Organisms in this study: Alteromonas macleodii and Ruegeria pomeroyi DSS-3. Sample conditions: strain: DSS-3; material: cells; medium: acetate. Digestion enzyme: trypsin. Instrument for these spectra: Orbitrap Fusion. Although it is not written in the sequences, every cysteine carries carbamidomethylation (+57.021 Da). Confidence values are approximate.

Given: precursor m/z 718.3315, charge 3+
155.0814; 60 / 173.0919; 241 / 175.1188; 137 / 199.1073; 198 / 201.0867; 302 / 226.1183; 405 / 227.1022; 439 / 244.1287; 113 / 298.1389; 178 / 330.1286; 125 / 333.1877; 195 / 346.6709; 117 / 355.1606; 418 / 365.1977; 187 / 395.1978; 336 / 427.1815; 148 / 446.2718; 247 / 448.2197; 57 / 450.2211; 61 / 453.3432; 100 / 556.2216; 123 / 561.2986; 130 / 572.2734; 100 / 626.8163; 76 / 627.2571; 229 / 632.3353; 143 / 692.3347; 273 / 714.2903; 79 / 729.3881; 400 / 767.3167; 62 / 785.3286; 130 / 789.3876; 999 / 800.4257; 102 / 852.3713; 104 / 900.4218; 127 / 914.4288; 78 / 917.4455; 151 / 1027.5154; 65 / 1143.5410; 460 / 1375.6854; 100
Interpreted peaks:
175.1188 → y1
199.1073 → PE-CO internal
226.1183 → PQ internal
227.1022 → PE internal
298.1389 → PEA internal
333.1877 → y3
346.6709 → y6++
355.1606 → QPE internal
395.1978 → y7++
427.1815 → PEAE internal
450.2211 → y8-H2O++
556.2216 → PEAEE internal
572.2734 → y10++
627.2571 → PEAEEA internal
692.3347 → y6
714.2903 → b7
767.3167 → b8-H2O
785.3286 → b8
789.3876 → y7
900.4218 → y8-NH3
917.4455 → y8
1143.5410 → y10
Sequences that fit:
1. ASPEAEEAPQPEQPPFDASR - highly likely, 90%
Modifications: none
Chemical formula: C92H137N25O35
Calculated monoisotopic mass: 2151.9709 Da
Error: +0.8 ppm
Bonds covered: 8 of 19
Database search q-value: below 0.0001
Protein: DNA polymerase I (polA, Q5LLS7)
Position in protein: 306-325
Taxon: Ruegeria pomeroyi
Precursor neutral mass: 2151.973 Da
Probable second peptide in the scan: AEEYGSHPTTFEAPADGTIR [z=3] - b2 201.0867, b3 330.1286, y4 446.2718, y5 561.2986, y6 632.3353, y7 729.3881, y8 800.4257, y13 1375.6854